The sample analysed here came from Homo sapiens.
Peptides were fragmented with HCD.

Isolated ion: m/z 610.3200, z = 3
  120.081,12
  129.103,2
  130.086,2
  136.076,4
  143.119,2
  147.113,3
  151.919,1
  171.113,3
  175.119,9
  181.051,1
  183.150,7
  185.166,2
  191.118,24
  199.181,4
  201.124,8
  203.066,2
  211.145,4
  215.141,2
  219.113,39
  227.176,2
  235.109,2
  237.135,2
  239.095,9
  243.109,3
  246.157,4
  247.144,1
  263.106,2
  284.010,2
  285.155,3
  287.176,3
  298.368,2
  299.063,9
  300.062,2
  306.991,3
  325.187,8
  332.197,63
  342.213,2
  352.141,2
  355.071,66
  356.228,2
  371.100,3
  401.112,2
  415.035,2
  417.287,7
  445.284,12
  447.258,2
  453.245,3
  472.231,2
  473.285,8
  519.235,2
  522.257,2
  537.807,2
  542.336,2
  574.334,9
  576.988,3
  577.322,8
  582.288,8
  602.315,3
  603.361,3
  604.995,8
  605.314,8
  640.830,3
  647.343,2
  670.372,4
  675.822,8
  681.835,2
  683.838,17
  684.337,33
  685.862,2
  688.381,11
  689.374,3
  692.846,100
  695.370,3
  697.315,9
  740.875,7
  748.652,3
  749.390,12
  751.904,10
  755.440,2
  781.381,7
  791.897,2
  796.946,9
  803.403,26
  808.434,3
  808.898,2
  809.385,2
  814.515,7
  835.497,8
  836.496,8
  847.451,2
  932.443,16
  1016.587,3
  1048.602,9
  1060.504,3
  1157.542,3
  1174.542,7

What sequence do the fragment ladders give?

Precursor (3+) at m/z 610.3200: neutral mass 1827.938 Da.

y ions: C-terminus first, starting mass water plus a proton (19.018):
y1 175.119: +156.101 = R
y2 246.157: +71.038 = A
y4 473.285: +227.128 = maybe A + R, or L/I + N, or Q + V; order not shown
y5 574.334: +101.049 = T
y6 688.381: +114.047 = N
y7 803.403: +115.022 = D
y8 932.443: +129.040 = E
y9 1060.504: +128.061 = Q
y10 1174.542: +114.038 = N
Last y ion to MH+: 654.40 = an unresolved gap

b series from the N-terminal end, starting value H+ (1.007):
b2 219.113: +218.106 = maybe A + F; order not shown
b3 332.197: +113.084 = L/I
b4 445.284: +113.087 = L/I
b5 542.336: +97.052 = P

From b 542.336, y 1174.542 and the neutral mass: 113.07 = L/I

Partial sequence: [218.106 Da]LLPLNQEDNT[227.128 Da]AR. L = Leu or Ile.

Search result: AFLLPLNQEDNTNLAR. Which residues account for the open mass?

218.106: AF, 218.106 by calculation
227.128: NL, 227.127 by calculation
The whole peptide comes to 1827.948 Da, against 1827.938 measured.

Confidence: good, 90%
Ions assigned: 175.12 [y1], 246.16 [y2], 473.29 [y4], 574.33 [y5], 688.38 [y6], 803.40 [y7], 932.44 [y8], 1060.50 [y9], 1174.54 [y10], 692.85 [y12^2+], 749.39 [y13^2+], 219.11 [b2], 332.20 [b3], 445.28 [b4], 542.34 [b5], 342.21 [y3-17], 670.37 [y6-18], 683.84 [y12-18^2+], 684.34 [y12-17^2+], 740.88 [y13-17^2+], 191.12 [a2], 417.29 [a4], 183.15 [int(LP-28)], 199.18 [int(LL-28)], 211.15 [int(LP)], 227.18 [int(LL)], 243.11 [int(NQ)], 325.19 [int(PLN)], 453.25 [int(PLNQ)], 582.29 [int(PLNQE)], 697.32 [int(PLNQED)], 120.08 [imm. F]